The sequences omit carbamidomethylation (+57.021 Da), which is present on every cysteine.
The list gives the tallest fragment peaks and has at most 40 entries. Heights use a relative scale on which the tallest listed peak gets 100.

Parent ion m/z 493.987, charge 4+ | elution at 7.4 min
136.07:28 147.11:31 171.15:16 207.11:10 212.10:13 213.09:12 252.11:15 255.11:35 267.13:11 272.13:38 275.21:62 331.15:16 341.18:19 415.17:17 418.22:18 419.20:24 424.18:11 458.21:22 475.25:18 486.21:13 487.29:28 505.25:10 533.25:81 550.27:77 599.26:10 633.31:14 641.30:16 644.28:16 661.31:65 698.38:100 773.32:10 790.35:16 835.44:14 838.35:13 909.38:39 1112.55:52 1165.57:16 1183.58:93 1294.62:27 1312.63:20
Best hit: DRFNQEAYNHPNPDKK, probability 0.99
Modified residues: none
Elemental formula: C85H125N27O28
Theoretical neutral mass: 1971.9187 Da
Matched intensity: 80%
Backbone bonds with an ion: 12 of 15
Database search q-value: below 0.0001
From protein: Polyketide synthase protein (SMACR_07685, A0A8S8ZY07)
Organism: Sordaria macrospora
Order not shown by the fragments: D1-R2, P11-N12, P13-D14
Fragment ions: y(1) 147.11; PN internal 212.10; PD internal 213.09; NH internal 252.11; b(2)-NH3 255.11; b(4)(2+) 267.13; b(2) 272.13; y(2) 275.21; b(5)(2+) 331.15; y(6)-NH3(2+) 341.18; YNH internal 415.17; y(7)(2+) 418.22; b(3) 419.20; PNPD internal 424.18; y(8)(2+) 475.25; AYNH internal 486.21; y(4) 487.29; a(4) 505.25; b(4) 533.25; a(5) 633.31; b(5)-NH3 644.28; b(5) 661.31; y(6) 698.38; b(6)-NH3 773.32; b(6) 790.35; y(7) 835.44; y(9) 1112.55; y(10)-H2O 1165.57; y(10) 1183.58; y(11)-H2O 1294.62; y(11) 1312.63

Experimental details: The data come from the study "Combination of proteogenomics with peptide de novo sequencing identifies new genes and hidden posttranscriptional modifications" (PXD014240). The sample originates from Sordaria macrospora. Experimental condition: strain: R19027 (wild type); genotype: wild type; genome: PRJNA391581; material: mycelium; time: 7 days; medium: BMM liquid medium; method: trypsin digestion, pH 8. Cleavage enzyme: trypsin.